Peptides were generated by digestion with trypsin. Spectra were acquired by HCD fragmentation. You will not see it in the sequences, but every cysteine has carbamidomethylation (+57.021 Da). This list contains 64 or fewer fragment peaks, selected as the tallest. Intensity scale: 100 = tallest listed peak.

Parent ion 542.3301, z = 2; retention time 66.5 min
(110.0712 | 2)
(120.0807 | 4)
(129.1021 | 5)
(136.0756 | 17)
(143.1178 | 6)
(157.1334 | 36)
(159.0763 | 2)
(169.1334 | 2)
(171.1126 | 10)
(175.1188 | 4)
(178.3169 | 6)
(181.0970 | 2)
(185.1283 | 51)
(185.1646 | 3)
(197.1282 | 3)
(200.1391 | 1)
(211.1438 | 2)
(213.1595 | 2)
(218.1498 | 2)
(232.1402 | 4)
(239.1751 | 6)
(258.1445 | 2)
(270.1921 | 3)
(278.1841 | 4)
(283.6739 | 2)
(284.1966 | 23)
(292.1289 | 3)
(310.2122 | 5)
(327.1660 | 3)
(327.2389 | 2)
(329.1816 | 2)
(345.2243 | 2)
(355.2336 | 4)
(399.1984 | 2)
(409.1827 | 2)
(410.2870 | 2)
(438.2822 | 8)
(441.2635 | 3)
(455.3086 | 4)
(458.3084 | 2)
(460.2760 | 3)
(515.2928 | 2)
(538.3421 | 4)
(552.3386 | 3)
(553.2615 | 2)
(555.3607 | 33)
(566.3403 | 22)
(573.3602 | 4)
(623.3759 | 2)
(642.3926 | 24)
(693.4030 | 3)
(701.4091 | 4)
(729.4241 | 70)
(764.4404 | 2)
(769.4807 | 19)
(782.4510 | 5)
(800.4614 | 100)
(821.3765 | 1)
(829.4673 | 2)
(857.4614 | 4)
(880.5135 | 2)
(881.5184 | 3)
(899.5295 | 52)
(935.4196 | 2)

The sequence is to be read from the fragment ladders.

Taking the precursor at m/z 542.3301 with its charge of 2+, we get a neutral mass of 1082.646 Da.

y series read C-terminus first; origin at water plus a proton (19.018):
y1 175.1188: +156.1010 = R
y2 232.1402: +57.0214 = G
y3 345.2243: +113.0841 = L/I
y4 458.3084: +113.0841 = L/I
y5 555.3607: +97.0523 = P
y6 642.3926: +87.0319 = S
y7 729.4241: +87.0315 = S
y8 800.4614: +71.0373 = A
y9 899.5295: +99.0681 = V
The gap from the last y ion to the whole peptide (MH+) is 184.12, which corresponds to a gap that fits A + L/I (order open)

b series, read from the N-terminus, starting from a proton (1.007):
b2 185.1283: +184.1210 = a gap that fits A + L/I (order open)
b3 284.1966: +99.0683 = V
b4 355.2336: +71.0370 = A

From these steps alone: [gap 184.1210]VASSPLLGR. Read L as L or I.

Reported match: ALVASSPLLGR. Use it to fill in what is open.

The gap of 184.1210 is AL, calculated 184.121.
Total: 1082.645 Da calculated, 1082.646 Da from the precursor.

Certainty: confident, 99%
Peak identities: 800.46 is y8+ | 729.42 is y7+ | 899.53 is y9+ | 185.13 is b2+ | 157.13 is a2+ | 555.36 is y5+ | 642.39 is y6+ | 284.20 is b3+ | 171.11 is int(VA) | 143.12 is int(VA-CO) | 782.45 is y8-H2O+ | 278.18 is y5++ | 355.23 is b4+ | 232.14 is y2+ | 175.12 is y1+ | 185.16 is int(LV-CO) | 441.26 is y9-H2O++ | 881.52 is y9-H2O+ | 345.22 is y3+ | 258.14 is int(VAS) | 211.14 is int(PL) | 213.16 is int(LV) | 458.31 is y4+ | 159.08 is int(AS) | 327.24 is a4+